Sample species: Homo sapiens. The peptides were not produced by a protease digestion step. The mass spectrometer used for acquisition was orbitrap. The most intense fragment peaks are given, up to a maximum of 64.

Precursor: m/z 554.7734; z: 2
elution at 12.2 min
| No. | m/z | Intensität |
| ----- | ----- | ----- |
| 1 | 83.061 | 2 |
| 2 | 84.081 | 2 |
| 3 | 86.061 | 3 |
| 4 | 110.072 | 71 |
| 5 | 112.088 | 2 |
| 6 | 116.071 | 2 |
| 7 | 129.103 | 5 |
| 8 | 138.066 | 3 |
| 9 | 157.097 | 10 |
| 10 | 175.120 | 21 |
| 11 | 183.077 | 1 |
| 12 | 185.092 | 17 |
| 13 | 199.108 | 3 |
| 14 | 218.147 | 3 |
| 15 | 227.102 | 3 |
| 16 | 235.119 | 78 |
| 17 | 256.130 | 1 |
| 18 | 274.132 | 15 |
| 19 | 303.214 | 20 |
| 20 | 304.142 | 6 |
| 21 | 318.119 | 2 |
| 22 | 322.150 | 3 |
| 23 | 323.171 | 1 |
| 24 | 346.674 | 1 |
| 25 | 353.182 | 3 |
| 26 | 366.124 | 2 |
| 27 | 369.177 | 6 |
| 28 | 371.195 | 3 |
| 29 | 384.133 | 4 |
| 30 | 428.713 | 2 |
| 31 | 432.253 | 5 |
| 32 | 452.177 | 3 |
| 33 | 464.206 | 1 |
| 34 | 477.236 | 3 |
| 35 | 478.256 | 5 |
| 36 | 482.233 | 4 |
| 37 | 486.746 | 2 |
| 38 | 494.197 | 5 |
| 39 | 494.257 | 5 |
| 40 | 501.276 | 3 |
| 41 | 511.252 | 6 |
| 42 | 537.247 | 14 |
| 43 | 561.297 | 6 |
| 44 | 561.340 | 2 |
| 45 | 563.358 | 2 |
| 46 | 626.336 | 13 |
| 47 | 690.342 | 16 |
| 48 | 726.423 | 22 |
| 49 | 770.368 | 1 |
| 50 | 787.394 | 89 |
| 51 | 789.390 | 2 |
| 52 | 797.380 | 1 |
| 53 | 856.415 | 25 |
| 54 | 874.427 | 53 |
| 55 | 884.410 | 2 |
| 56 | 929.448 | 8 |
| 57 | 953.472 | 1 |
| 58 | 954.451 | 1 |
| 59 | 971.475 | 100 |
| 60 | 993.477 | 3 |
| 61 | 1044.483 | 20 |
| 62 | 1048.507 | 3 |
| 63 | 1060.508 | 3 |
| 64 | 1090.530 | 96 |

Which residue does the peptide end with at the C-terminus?
The residue is arginine (R).

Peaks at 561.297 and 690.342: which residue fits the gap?
The spacing comes out at 129.045. That corresponds to glutamate (E), residue mass 129.043.

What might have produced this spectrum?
{"HPSPEEEKR": "99%"}

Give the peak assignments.
- 84.081: imm. K-17
- 110.072: imm. H
- 112.088: imm. R-17
- 157.097: internal PS-28
- 175.120: y1
- 185.092: internal PS
- 199.108: internal PE-28
- 227.102: internal PE
- 235.119: b2
- 303.214: y2
- 304.142: b3-18
- 322.150: b3
- 428.713: y7-18^2+
- 432.253: y3
- 477.236: y8-18^2+
- 561.297: y4
- 690.342: y5
- 770.368: y6-17
- 787.394: y6
- 856.415: y7-18
- 874.427: y7
- 953.472: y8-18
- 954.451: y8-17
- 971.475: y8

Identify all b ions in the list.
b2 and b3.